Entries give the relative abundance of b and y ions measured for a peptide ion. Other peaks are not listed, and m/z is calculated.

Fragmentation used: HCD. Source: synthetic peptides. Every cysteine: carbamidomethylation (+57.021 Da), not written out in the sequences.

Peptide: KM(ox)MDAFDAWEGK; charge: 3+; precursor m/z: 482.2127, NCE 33
```
147.113(74.2) y1
204.134(64.3) y2
260.132(3.0) y4²⁺
261.606(6.6) b4²⁺
276.138(6.9) b2
295.650(4.7) y5²⁺
333.177(49.6) y3
407.178(12.1) b3
428.172(2.0) b7²⁺
519.256(66.2) y4
522.205(40.9) b4
590.293(54.6) y5
593.242(100.0) b5
705.320(79.3) y6
740.311(15.1) b6
852.389(6.4) y7
855.338(16.5) b7
926.375(3.0) b8
```

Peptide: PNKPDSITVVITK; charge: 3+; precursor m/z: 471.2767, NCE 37
```
147.113(52.6) y1
212.103(30.5) b2
248.160(100.0) y2
276.642(5.0) b5²⁺
320.158(4.3) b6²⁺
340.198(27.3) b3
361.245(48.0) y3
427.224(6.7) b8²⁺
460.313(51.5) y4
476.759(5.0) b9²⁺
552.278(11.8) b5
559.381(26.4) y5
639.310(20.3) b6
660.429(47.1) y6
752.394(5.2) b7
853.441(5.9) b8
860.545(4.3) y8
952.510(7.3) b9
1051.578(2.9) b10
1072.625(8.5) y10
```

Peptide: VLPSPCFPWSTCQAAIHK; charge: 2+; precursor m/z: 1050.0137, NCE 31
```
147.113(2.6) y1
213.160(11.0) b2
284.172(27.8) y2
397.256(5.4) y3
468.293(5.4) y4
539.330(3.1) y5
649.819(11.6) y11²⁺
723.353(11.2) y12²⁺
827.419(4.0) y7
851.895(89.8) y14²⁺
895.411(3.5) y15²⁺
928.467(9.7) y8
943.937(50.9) y16²⁺
1000.479(10.5) y17²⁺
1201.578(5.5) y10
1298.631(100.0) y11
1445.699(17.5) y12
1605.730(4.5) y13
1702.772(13.5) b15
1702.783(13.5) y14
```

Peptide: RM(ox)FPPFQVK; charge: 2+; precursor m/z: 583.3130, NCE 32
```
147.113(100.0) y1
246.181(72.8) y2
274.636(63.1) b4²⁺
304.144(7.2) b2
323.163(46.4) b5²⁺
374.240(10.3) y3
396.697(19.2) b6²⁺
451.212(58.7) b3
460.726(21.9) b7²⁺
510.260(7.0) b8²⁺
521.308(2.8) y4
548.265(15.4) b4
618.361(11.7) y5
715.414(20.6) y6
792.386(79.3) b6
862.482(5.4) y7
920.445(73.2) b7
1009.518(4.9) y8
1019.513(20.9) b8
```

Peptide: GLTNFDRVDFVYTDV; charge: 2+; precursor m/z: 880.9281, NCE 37
```
118.086(7.5) y1
171.113(7.7) b2
233.113(31.2) y2
272.160(5.5) b3
334.161(11.0) y3
497.224(2.3) y4
533.272(2.2) b5
804.400(12.3) b7
903.468(3.6) b8
1018.495(100.0) b9
1165.564(55.5) b10
1228.584(3.0) y10
1264.632(29.3) b11
1427.695(7.9) b12
1489.696(1.6) y12
```

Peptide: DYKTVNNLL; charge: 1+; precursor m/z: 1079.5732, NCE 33
```
279.098(5.5) b2
407.193(38.0) b3
473.272(4.6) y4
508.240(100.0) b4
607.309(58.2) b5
673.388(4.5) y6
721.352(30.9) b6
801.483(20.6) y7
835.394(22.3) b7
948.479(34.4) b8
964.546(11.0) y8
```

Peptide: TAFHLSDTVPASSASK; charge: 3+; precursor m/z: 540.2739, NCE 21
```
147.113(0.2) y1
173.092(0.7) b2
234.145(0.2) y2
305.182(0.2) y3
320.160(0.1) b3
324.172(100.0) y7²⁺
373.706(1.6) y8²⁺
386.685(0.6) b7²⁺
392.214(0.4) y4
437.209(11.0) b8²⁺
457.219(0.4) b4
479.246(2.5) y5
486.743(9.4) b9²⁺
535.269(0.5) b10²⁺
550.283(3.1) y6
570.303(1.0) b5
570.788(0.2) b11²⁺
647.336(95.3) y7
657.336(0.5) b6
723.865(1.3) y14²⁺
746.404(0.6) y8
759.383(0.1) y15²⁺
772.362(2.4) b7
847.452(0.1) y9
873.410(30.8) b8
962.479(0.1) y10
972.479(15.5) b9
```

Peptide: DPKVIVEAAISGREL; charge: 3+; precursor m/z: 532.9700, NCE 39
```
132.102(51.4) y1
213.087(4.6) b2
341.182(7.6) b3
426.745(2.8) b8²⁺
440.250(12.3) b4
462.263(2.3) b9²⁺
474.267(26.0) y4
553.334(16.1) b5
561.299(100.0) y5
652.403(8.8) b6
674.383(34.6) y6
745.420(16.4) y7
781.445(15.8) b7
816.457(9.5) y8
852.483(12.5) b8
923.520(10.4) b9
1123.636(4.4) b11
```

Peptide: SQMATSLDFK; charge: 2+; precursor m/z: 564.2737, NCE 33
```
147.113(8.6) y1
216.098(100.0) b2
294.181(36.6) y2
347.138(12.5) b3
391.208(1.2) y7²⁺
409.208(17.6) y3
418.175(1.6) b4
519.223(0.6) b5
522.292(7.7) y4
609.324(17.0) y5
710.372(30.9) y6
781.409(44.9) y7
912.450(69.2) y8
```

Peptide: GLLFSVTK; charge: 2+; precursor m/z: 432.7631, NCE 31
```
147.113(14.8) y1
171.113(44.7) b2
248.160(63.9) y2
284.197(9.2) b3
291.168(0.4) y5²⁺
347.229(17.1) y3
347.710(3.8) y6²⁺
434.261(61.0) y4
581.329(100.0) y5
694.413(88.6) y6
```

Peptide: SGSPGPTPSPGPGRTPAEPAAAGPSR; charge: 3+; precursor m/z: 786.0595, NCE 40
```
145.061(11.6) b2
175.119(29.8) y1
416.225(14.0) y4
558.299(8.1) y6
717.876(11.8) y15²⁺
726.389(55.5) y8
746.387(15.3) y16²⁺
794.913(65.7) y17²⁺
838.429(26.0) y18²⁺
886.956(100.0) y19²⁺
937.479(14.5) y20²⁺
986.006(25.4) y21²⁺
1014.516(38.9) y22²⁺
1023.522(27.4) y11
1063.043(15.7) y23²⁺
1124.569(9.2) y12
```